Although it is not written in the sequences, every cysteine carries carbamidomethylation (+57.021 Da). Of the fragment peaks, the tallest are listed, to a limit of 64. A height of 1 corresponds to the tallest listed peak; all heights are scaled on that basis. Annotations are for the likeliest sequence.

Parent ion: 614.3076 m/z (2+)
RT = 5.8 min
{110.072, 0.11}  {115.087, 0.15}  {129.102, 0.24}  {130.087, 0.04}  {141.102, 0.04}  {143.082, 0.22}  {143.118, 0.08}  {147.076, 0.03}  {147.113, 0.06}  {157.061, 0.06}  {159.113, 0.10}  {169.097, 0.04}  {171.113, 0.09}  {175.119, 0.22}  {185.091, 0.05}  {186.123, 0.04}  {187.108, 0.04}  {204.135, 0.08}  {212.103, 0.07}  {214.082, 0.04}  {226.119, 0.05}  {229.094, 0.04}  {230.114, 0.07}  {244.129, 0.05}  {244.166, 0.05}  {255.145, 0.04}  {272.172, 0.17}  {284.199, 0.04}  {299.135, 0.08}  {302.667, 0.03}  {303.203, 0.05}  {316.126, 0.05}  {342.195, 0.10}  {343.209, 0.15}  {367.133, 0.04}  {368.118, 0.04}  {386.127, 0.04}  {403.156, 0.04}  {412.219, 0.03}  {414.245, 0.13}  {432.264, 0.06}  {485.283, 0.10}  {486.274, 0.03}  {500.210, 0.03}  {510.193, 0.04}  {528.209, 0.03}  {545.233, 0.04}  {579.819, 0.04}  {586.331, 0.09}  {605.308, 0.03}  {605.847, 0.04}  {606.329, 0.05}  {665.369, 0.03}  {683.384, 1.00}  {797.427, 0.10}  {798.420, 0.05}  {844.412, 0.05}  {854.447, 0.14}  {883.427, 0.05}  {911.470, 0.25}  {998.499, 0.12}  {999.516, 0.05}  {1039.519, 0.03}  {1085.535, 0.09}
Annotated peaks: 175.119 = y1 +R | 272.172 = y2 +P | 343.209 = y3 +A | 414.245 = y4 +A | 485.283 = y5 +A | 586.331 = y6 +T | 683.384 = y7 +P | 342.195 = y7++ | 797.427 = y8 +N | 854.447 = y9 +G | 911.470 = y10 +G | 998.499 = y11 +S | 1085.535 = y12 +S | 143.082 = b2 +AA | 230.114 = b3 +S | 545.233 = b7 | 255.145 = y2-NH3 | 665.369 = y7-H2O | 212.103 = b3-H2O | 299.135 = b4-H2O | 528.209 = b7-NH3 | 115.087 = a2 | 605.308 = p-H2O++ | 141.102 = int. AP-CO | 169.097 = int. AP | 226.119 = int. TAA-H2O | 229.094 = int. GGN | 244.129 = int. TAA | 316.126 = int. SGGN | 412.219 = int. PTAAA
Assignment: AASSGGNPTAAAPR
Reliability: 99%
Chemical formula: C49H82N18O19
Calculated mass: 1226.6004 Da
Mass error: +0.2 ppm
Share of listed intensity explained: 66%
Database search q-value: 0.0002
Species: Brachypodium distachyon
Measured neutral mass: 1226.601 Da
Stretches of unproven order: none

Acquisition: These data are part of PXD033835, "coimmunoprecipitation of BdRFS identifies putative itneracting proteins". The sample derives from Brachypodium distachyon. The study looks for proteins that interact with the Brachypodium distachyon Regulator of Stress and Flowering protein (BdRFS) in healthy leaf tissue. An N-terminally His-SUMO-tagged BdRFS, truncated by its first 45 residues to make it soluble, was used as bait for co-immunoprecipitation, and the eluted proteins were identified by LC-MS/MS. Recorded for this sample: material: leaf; health: healthy; extract: co-immunoprecipitation eluate, in-gel trypsin digest. The protease used was trypsin. The instrument in this experiment was Q Exactive HF; ions were fragmented by HCD.